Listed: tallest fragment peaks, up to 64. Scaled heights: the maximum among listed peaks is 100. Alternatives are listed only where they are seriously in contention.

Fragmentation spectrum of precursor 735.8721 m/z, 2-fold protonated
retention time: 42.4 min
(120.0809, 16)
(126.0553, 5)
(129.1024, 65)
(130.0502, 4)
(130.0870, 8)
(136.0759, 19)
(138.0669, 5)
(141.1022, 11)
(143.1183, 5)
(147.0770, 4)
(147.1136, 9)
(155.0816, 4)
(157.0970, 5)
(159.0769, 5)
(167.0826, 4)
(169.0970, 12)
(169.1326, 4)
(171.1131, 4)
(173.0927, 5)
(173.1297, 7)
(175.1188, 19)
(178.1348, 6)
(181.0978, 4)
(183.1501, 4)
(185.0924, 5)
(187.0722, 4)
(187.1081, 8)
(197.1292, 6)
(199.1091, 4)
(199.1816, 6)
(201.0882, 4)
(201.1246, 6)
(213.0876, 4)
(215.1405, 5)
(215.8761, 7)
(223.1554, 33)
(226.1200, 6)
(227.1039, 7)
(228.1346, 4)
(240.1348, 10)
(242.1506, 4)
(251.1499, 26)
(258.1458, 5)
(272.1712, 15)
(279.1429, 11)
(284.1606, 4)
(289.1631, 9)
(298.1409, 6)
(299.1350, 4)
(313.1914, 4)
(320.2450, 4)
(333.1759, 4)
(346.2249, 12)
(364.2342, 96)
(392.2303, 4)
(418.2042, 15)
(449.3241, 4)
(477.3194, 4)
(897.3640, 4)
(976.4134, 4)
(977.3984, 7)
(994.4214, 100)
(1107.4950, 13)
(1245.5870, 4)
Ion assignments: Y immonium = 136.0759, internal-PS-CO = 157.0970, internal-PS-H2O = 167.0826, y1 = 175.1188, internal-PS = 185.0924, a2 = 199.1816, internal-IH-CO = 223.1554, internal-IH = 251.1499, y2 = 289.1631, internal-PSN = 299.1350, b3-H2O = 346.2249, b3 = 364.2342, y3 = 418.2042, a4 = 449.3241, b4 = 477.3194, y7 = 897.3640, y8-H2O = 976.4134, y8-NH3 = 977.3984, y8 = 994.4214, y9 = 1107.4950
Best match: IIHIPSNYDENR - very strong
Calculated mass: 1469.7263 Da
Mass error: +2.3 ppm
Bonds covered: 6 of 11
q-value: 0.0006
Precursor neutral mass: 1469.730 Da
Order taken from the database: I1-H3, S6-D9

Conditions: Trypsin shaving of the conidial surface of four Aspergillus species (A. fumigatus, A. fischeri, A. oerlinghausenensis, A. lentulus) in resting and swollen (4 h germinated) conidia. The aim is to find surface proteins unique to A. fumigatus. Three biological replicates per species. The proteins had been digested by trypsin. The instrument used was Q Exactive HF.